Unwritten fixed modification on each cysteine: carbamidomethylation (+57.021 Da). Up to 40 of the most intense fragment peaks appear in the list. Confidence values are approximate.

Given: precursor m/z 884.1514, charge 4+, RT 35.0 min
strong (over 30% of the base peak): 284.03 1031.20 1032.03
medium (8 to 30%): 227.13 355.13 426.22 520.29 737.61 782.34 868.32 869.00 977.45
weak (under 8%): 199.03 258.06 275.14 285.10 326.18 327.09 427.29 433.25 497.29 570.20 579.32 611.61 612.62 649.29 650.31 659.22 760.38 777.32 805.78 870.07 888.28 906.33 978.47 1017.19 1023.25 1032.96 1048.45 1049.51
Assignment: SGDAANAAPKNEATDHNAPPMPEGAAAAEQESGTQK, strong, 90%
Formula: C143H225N45O58S; Calculated monoisotopic mass: 3532.5761 Da; Mass error: +0.1 ppm; Intensity explained: 53%; Bond coverage: 11 of 35; Measured neutral mass: 3532.576 Da
Marked peaks:
mz,ion
275.14,y2
433.25,y4
520.29,y5
649.29,y6
777.32,y7
906.33,y8
977.45,y9
1048.45,y10
737.61,y15 2+
868.32,b18 2+
1031.20,b21 2+
782.34,b24 3+
760.38,y7-NH3
570.20,b7-NH3
978.47,y9 13C
1049.51,y10 13C

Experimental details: Species listed for the study: Rhizobium sp. Leaf68 and Sphingomonas sp. Leaf257. The peptides come from proteins digested with trypsin. MS/MS on Orbitrap Fusion, fragmentation by HCD. Expect fragment mass errors of up to 0.5 m/z.